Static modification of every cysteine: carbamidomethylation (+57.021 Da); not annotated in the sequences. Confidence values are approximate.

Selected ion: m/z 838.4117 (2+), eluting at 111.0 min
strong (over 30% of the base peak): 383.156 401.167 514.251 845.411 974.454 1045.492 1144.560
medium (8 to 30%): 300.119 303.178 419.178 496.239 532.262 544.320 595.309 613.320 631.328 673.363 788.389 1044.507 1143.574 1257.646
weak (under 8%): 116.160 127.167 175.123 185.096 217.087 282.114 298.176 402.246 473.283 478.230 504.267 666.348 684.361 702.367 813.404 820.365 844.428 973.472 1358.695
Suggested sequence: DTTTIVAEGN(deam)EAAVGAR - confident
Chemical formula: C68H114N20O29; Monoisotopic mass: 1674.8061 Da; Backbone bonds with an ion: 12 of 16; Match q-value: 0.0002; Precursor neutral mass: 1674.809 Da; Order not shown by the fragments: D1-T3, G15-R17
Identified fragments: 1045.492 [y11]; 1144.560 [y12]; 845.411 [y9]; 401.167 [b4-H2O]; 974.454 [y10]; 514.251 [b5-H2O]; 673.363 [y7]; 788.389 [y8]; 303.178 [y3]; 544.320 [y6]; 532.262 [b5]; 419.178 [b4]; 1257.646 [y13]; 613.320 [b6-H2O]; 631.328 [b6]; 300.119 [b3-H2O]; 402.246 [y4]; 473.283 [y5]; 813.404 [b8-H2O]; 504.267 [a5]; 684.361 [b7-H2O]; 702.367 [b7]; 1358.695 [y14]

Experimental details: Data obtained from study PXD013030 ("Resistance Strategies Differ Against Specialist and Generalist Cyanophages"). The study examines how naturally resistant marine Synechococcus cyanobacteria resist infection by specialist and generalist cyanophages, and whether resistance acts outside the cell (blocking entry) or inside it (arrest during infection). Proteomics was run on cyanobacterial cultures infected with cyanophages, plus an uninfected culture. Recorded for this sample: organism: Synechococcus; treatment: cyanophage infection. The proteins had been digested by trypsin. Acquisition: HCD on Q Exactive.